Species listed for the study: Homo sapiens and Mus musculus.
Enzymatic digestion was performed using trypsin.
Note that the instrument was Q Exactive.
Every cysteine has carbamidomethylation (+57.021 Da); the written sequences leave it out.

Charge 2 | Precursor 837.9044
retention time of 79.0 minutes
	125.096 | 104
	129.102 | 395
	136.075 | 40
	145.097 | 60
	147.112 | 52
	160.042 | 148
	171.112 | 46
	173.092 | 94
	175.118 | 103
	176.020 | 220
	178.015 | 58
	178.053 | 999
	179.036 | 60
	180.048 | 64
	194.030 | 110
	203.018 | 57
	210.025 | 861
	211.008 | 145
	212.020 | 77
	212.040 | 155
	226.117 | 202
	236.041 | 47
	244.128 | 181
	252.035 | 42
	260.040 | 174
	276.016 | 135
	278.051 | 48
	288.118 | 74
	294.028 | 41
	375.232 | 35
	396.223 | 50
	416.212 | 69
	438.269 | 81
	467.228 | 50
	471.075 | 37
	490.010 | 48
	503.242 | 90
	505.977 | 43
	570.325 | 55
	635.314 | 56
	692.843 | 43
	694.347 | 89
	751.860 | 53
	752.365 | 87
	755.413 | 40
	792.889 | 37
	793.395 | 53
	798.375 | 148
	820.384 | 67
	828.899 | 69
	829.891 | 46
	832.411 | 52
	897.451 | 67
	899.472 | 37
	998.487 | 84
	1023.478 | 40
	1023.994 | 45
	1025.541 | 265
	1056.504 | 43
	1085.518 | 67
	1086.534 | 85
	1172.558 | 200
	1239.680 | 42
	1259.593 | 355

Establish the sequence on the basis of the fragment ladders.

Precursor (2+) at m/z 837.9044: neutral mass 1673.794 Da.

Starting from water plus a proton (19.018), the y series reads from the C-terminus:
y1 175.118: +156.100 = R
y3 375.232: +200.114 = possibly L/I + S, or T + V (order not shown)
y5 635.314: +260.082 = possibly E + M (order not shown)
y6 798.375: +163.061 = Y
y7 897.451: +99.076 = V
y8 998.487: +101.036 = T
y9 1085.518: +87.031 = S
y10 1172.558: +87.040 = S
y11 1259.593: +87.035 = S
Difference between MH+ and the last y ion: 415.21 = a gap, left open

b series read N-terminus first; origin at a proton (1.007):
b2 173.092: +172.085 = possibly A + T (order not shown)
b3 288.118: +115.026 = D
b4 416.212: +128.094 = K
b5 503.242: +87.030 = S

What the steps support is [172.085 Da]DKSSSTVY[260.082 Da][200.114 Da]R; they leave the rest open.

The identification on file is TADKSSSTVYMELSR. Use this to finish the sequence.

The gap of 172.085 is TA, calculated 172.085.
The gap of 260.082 is ME, calculated 260.083.
The gap of 200.114 is LS, calculated 200.116.
The peptide's calculated mass is 1673.793 Da.

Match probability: 99%
Peak labels: 1259.593 y11 | 1172.558 y10 | 798.375 y6 | 175.118 y1 | 173.092 b2 | 503.242 b5 | 694.347 y12(2+) | 752.365 y13(2+) isotope | 998.487 y8 | 288.118 b3 | 828.899 parent-H2O(2+) | 416.212 b4 | 1085.518 y9 | 897.451 y7 | 145.097 a2 | 635.314 y5 | 751.860 y13(2+) | 1023.478 b10-NH3 | 136.075 Y immonium | 375.232 y3